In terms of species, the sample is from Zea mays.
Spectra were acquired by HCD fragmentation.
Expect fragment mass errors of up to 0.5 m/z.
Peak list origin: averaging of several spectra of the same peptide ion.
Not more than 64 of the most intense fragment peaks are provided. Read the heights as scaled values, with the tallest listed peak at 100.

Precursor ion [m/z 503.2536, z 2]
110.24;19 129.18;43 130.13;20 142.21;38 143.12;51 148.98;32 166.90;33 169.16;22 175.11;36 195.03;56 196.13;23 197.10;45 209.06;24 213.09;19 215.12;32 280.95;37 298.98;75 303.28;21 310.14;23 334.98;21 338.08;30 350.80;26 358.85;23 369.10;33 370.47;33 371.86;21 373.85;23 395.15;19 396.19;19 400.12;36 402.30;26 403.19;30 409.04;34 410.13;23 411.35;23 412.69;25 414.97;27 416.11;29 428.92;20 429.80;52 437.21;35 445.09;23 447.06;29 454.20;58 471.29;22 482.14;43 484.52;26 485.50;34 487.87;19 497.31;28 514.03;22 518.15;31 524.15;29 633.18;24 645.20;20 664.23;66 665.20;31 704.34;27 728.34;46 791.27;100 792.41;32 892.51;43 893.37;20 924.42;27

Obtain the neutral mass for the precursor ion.
From (m/z − 1.00728) × 2 we get 1004.493 Da.

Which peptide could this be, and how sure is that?
LTSADAHYK
Estimated confidence: confident

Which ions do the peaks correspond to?
791.27 = y7; 197.10 = b2-18; 892.51 = y8; 129.18 = y1-18; 792.41 = y7 13C; 215.12 = b2; 518.15 = y4; 447.06 = y3 or y8^2+; 704.34 = y6; 633.18 = y5; 310.14 = y2; 893.37 = y8 13C; 110.24 = imm H

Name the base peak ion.
It is y7 at m/z 791.27: the last 7 residues (SADAHYK), charge 1+.

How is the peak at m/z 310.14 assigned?
The ion y2 accounts for m/z 310.14: the last 2 residues (YK), charge 1+.

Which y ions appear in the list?
y2, y4, y5, y6, y7 and y8.